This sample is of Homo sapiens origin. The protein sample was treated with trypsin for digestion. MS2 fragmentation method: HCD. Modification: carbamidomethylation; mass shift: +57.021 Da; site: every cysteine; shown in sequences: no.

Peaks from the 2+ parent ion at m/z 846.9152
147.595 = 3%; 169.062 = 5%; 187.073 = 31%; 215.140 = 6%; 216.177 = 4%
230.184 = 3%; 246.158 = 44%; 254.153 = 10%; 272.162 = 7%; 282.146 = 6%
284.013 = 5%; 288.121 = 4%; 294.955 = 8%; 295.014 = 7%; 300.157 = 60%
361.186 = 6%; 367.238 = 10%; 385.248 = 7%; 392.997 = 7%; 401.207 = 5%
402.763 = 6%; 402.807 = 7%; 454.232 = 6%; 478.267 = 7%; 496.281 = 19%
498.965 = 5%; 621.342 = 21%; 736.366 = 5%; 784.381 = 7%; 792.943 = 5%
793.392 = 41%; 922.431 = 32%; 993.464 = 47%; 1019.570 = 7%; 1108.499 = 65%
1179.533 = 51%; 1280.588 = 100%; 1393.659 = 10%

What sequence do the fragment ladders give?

Since the precursor at m/z 846.9152 has charge 2+, its neutral mass is 1691.816 Da.

Beginning at water plus a proton (19.018), read the y ions from the C-terminus:
y2 246.158: +227.140 = a gap that may be A + R, or L/I + N, or Q + V (this step gives no order)
y3 361.186: +115.028 = D
y5 621.342: +260.156 = a gap that may be F + L/I (this step gives no order)
y6 736.366: +115.024 = D
y7 793.392: +57.026 = G
y8 922.431: +129.039 = E
y9 993.464: +71.033 = A
y10 1108.499: +115.035 = D
y11 1179.533: +71.034 = A
y12 1280.588: +101.055 = T
y13 1393.659: +113.071 = L/I
From the last y ion to the intact peptide (MH+): 299.16 = a gap that may be L/I + W (this step gives no order)

The b ions, taken from the N-terminus, build up from a proton (1.007):
b? 187.073: +186.066 = a gap that may be W, or A + D, or E + G (this step gives no order)
b? 300.157: +113.084 = L/I

Reading, N- to C-terminus: [186.066]LLTADAEGD[260.156]D[227.140] (unresolved stretches are given as masses). Read L as L or I.

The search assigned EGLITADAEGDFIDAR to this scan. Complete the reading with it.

The gap of 186.066 is EG, calculated 186.064.
The gap of 260.156 is FI, calculated 260.152.
The gap of 227.140 is AR, calculated 227.138.
Whole peptide: calculated 1691.800 Da, measured 1691.816.

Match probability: 99%
What each peak is:
y2: 246.158
y3: 361.186
y5: 621.342
y6: 736.366
y7: 793.392
y8: 922.431
y9: 993.464
y10: 1108.499
y11: 1179.533
y12: 1280.588
y13: 1393.659
b2: 187.073
b3: 300.157
b2-H2O: 169.062
b3-H2O: 282.146
b5-H2O: 496.281
a3: 272.162
internal-IT: 215.140
internal-TAD: 288.121
internal-GLIT: 385.248
internal-ITAD: 401.207